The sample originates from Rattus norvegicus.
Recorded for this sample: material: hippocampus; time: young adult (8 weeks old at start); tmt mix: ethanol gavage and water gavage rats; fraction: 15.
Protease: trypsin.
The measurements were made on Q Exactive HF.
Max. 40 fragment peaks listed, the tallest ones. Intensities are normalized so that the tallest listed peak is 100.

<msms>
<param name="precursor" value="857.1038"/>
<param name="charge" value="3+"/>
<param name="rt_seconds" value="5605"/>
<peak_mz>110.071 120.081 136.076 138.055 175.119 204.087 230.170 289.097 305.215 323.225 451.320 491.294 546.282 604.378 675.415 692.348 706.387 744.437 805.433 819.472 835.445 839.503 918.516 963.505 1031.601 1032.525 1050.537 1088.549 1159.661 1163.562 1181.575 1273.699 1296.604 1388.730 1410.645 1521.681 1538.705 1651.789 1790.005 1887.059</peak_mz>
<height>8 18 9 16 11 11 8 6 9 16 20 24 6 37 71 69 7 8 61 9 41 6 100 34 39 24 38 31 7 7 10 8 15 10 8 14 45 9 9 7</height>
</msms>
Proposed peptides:
#1 (+304.21)-WLAC(+57.02)QSMDNQILIFGAQNR (99%)
PTMs: a TMTpro tag on the N-terminus and carbamidomethylation on C4
Theoretical neutral mass: 2568.2902 Da
Precursor error: -0.2 ppm
Matched intensity: 81%
Order not shown by the fragments: F14-N18
Assigned peaks: 175.119 (y1+ +R) | 692.348 (y6+) | 805.433 (y7+ +I) | 918.516 (y8+ +L) | 1031.601 (y9+ +I) | 1159.661 (y10+ +Q) | 1273.699 (y11+ +N) | 1388.730 (y12+ +D) | 491.294 (b1+ +(+304.21)-W) | 604.378 (b2+ +L) | 675.415 (b3+ +A) | 835.445 (b4+ +C(+57.02)) | 963.505 (b5+ +Q) | 1050.537 (b6+ +S) | 1181.575 (b7+ +M) | 1296.604 (b8+ +D) | 1410.645 (b9+ +N) | 1538.705 (b10+ +Q) | 1651.789 (b11+ +I) | 1032.525 (b6-H2O+) | 1163.562 (b7-H2O+) | 1521.681 (b10-NH3+) | 289.097 (internal C(+57.02)Q) | 120.081 (imm F) | 305.215 (tag ion)